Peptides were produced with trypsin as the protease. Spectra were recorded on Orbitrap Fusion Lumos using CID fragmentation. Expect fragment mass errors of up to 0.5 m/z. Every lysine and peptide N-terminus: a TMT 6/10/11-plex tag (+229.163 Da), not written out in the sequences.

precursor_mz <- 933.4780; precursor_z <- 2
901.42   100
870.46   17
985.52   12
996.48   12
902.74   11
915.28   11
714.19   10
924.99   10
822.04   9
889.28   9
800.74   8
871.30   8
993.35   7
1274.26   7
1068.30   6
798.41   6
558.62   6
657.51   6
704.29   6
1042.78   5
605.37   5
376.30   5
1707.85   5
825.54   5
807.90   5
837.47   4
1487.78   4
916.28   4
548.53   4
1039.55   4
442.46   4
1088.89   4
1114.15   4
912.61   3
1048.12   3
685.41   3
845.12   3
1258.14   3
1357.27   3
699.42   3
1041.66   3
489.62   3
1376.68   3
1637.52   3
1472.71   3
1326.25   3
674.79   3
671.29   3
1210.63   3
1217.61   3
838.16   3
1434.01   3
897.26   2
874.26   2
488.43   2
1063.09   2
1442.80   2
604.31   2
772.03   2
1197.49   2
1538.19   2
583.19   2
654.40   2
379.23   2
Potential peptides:
* VLYEM(+15.99)DGVPEELAR | 98%
Mods: oxidation on M5
Elemental formula: C79[13C]4H133N18[15N]O27S
Theoretical neutral mass: 1864.9444 Da
Precursor mass error: -1.6 ppm
Matched intensity: 17%
Bond coverage: 5 of 13
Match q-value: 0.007
Neutral mass: 1864.941 Da
Matched peaks: b(2) 442.46, b(3) 605.37, y(6) 714.19, y(8) 870.46, y(8) isotope 871.30, y(9) 985.52, b(6) 996.48